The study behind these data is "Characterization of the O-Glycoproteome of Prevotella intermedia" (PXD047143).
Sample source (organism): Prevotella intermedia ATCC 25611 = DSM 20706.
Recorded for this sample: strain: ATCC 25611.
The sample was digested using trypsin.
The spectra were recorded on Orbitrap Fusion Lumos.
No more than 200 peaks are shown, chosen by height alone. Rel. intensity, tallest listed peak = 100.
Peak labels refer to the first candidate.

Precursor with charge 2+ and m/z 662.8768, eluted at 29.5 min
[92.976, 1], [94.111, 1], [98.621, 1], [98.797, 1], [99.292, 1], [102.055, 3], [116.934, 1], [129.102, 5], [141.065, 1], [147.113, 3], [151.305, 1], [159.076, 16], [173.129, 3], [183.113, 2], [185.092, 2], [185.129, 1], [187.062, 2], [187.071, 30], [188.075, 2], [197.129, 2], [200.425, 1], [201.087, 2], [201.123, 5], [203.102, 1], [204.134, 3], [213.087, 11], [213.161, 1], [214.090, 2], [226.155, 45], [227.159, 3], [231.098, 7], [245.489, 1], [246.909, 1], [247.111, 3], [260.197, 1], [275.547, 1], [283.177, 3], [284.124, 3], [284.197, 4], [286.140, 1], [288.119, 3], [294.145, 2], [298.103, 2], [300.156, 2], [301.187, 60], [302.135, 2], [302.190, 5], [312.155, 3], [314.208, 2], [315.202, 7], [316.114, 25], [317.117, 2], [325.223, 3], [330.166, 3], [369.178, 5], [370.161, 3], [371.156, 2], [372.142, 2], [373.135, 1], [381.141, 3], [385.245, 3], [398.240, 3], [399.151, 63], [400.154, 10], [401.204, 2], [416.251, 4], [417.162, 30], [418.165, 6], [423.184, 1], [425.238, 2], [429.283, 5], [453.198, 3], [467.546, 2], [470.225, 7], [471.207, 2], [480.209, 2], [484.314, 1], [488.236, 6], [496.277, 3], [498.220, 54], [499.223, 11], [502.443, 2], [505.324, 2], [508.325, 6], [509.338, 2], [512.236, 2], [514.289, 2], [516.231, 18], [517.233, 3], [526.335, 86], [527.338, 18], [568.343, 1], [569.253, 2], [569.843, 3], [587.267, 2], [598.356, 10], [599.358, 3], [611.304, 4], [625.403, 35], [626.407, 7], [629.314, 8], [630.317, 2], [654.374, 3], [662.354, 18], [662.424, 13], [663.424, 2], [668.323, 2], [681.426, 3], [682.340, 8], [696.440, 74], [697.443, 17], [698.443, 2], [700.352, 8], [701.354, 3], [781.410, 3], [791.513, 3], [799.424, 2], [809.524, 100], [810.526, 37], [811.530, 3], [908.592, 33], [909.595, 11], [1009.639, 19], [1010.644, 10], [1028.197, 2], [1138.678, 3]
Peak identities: 147.113 -> y1 +K, 204.134 -> y2 +G, 301.187 -> y3 +P, 429.283 -> y4 +K, 526.335 -> y5 +P, 625.403 -> y6 +V, 696.440 -> y7 +A, 809.524 -> y8 +I, 908.592 -> y9 +V, 1009.639 -> y10 +T, 505.324 -> y10^2, 1138.678 -> y11 +E, 569.843 -> y11^2, 187.071 -> b2 +DA, 316.114 -> b3 +E, 417.162 -> b4 +T, 516.231 -> b5 +V, 629.314 -> b6 +I, 700.352 -> b7 +A, 799.424 -> b8 +V, 129.102 -> y1-18, 283.177 -> y3-18, 298.103 -> b3-18, 399.151 -> b4-18, 498.220 -> b5-18, 611.304 -> b6-18, 682.340 -> b7-18, 781.410 -> b8-18, 159.076 -> a2, 288.119 -> a3, 488.236 -> a5, 173.129 -> int(TV-28), 183.113 -> int(TV-18), 185.129 -> int(IA), 197.129 -> int(VP), 201.087 -> int(AE), 201.123 -> int(TV), 203.102 -> int(ET-28), 213.087 -> int(ET-18), 213.161 -> int(VI), 226.155 -> int(PK), 231.098 -> int(ET), 284.124 -> int(AET-18), 284.197 -> int(VIA), 302.135 -> int(AET), 312.155 -> int(ETV-18), 314.208 -> int(TVI), 325.223 -> int(VPK), 330.166 -> int(ETV), 385.245 -> int(TVIA), 401.204 -> int(AETV), 102.055 -> imm(E), 188.075 -> b2 13C, 214.090 -> int(ET-18) 13C, 227.159 -> int(PK) 13C, 302.190 -> y3 13C, 317.117 -> b3 13C, 400.154 -> b4-18 13C, 418.165 -> b4 13C, 499.223 -> b5-18 13C, 517.233 -> b5 13C, 527.338 -> y5 13C, 626.407 -> y6 13C, 630.317 -> b6 13C, 697.443 -> y7 13C, 698.443 -> y7 13C2, 701.354 -> b7 13C, 810.526 -> y8 13C, 811.530 -> y8 13C2, 909.595 -> y9 13C, 1010.644 -> y10 13C
Peptide call: DAETVIAVPKPGK
Est. probability: 99%
Molecular formula: C59H101N15O19; Monoisotopic mass: 1323.7398 Da; Mass error: -0.6 ppm; Matched intensity: 86%; Bond coverage: 11 of 12; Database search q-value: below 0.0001; Precursor neutral mass: 1323.739 Da